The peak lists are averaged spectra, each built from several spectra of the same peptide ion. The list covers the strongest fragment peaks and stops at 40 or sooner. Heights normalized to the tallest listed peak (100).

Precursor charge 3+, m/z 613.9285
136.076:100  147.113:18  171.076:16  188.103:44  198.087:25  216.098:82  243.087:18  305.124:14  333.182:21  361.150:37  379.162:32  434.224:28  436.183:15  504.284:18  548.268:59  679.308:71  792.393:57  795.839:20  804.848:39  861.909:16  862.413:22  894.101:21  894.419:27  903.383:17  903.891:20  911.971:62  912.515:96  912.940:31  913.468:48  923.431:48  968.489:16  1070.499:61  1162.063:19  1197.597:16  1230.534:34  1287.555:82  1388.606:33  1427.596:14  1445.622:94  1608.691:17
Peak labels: Y immonium 136.076, y1 147.113, a2 188.103, b2-H2O 198.087, b2 216.098, b3-H2O 361.150, b3 379.162, y4 434.224, b4 436.183, y5 548.268, y6 679.308, y7 792.393
Assignment: NTYGTGC(cam)FM(ox)LMNTGEK
Confidence: 99%
Modifications: carbamidomethylation on C7 and oxidation on M9
Molecular formula: C76H118N20O27S3
Monoisotopic mass: 1838.7637 Da
Share of listed intensity explained: 38%
Species: Escherichia coli
Residues the ladder does not order: N1-T2, T5-M9, T13-E15

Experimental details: The sample was prepared from Escherichia coli. Dissociation method: HCD.